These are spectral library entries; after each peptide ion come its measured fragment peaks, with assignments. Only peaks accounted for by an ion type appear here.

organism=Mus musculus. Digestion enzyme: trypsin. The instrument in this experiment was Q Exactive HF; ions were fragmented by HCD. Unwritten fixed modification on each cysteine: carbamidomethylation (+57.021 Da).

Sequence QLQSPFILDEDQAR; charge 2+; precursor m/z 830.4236
- 120.081 (57) immonium F
- 158.093 (10) y1-NH3
- 175.119 (44) y1
- 188.103 (11) int. QS-CO
- 198.088 (26) int. QS-H2O
- 214.155 (98) a2
- 216.098 (23) int. QS
- 217.134 (45) int. PF-CO
- 224.140 (66) b2-H2O
- 225.124 (34) b2-NH3
- 242.150 (56) b2
- 244.093 (17) int. DQ
- 245.129 (42) int. PF
- 246.156 (15) y2
- 332.161 (13) int. SPF
- 352.199 (32) b3-H2O
- 353.182 (54) b3-NH3
- 358.213 (20) int. PFI
- 370.209 (30) b3
- 374.215 (100) y3
- 439.230 (21) b4-H2O
- 440.214 (25) b4-NH3
- 489.241 (21) y4
- 618.285 (62) y5
- 733.313 (48) y6
- 846.397 (71) y7
- 959.481 (35) y8
- 960.484 (37) y8 isotope
- 1106.547 (17) y9
- 1203.603 (78) y10
- 1290.636 (28) y11
- 1401.678 (14) y12-NH3
Reliability: 99%

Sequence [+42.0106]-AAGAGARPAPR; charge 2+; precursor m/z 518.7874
- 112.087 (17) immonium R-NH3
- 158.093 (20) y1-NH3
- 175.119 (81) y1
- 185.092 (82) b2
- 242.114 (86) b3
- 255.145 (40) y2-NH3
- 272.172 (25) y2
- 313.151 (24) b4
- 370.172 (17) b5
- 440.262 (100) y4
- 579.336 (21) y5-NH3
- 597.311 (21) b7
- 650.375 (15) y6-NH3
- 707.396 (78) y7-NH3
- 737.407 (21) a9
- 765.402 (19) b9
- 778.433 (25) y8-NH3
- 835.455 (48) y9-NH3
- 906.491 (16) y10-NH3
Reliability: 99%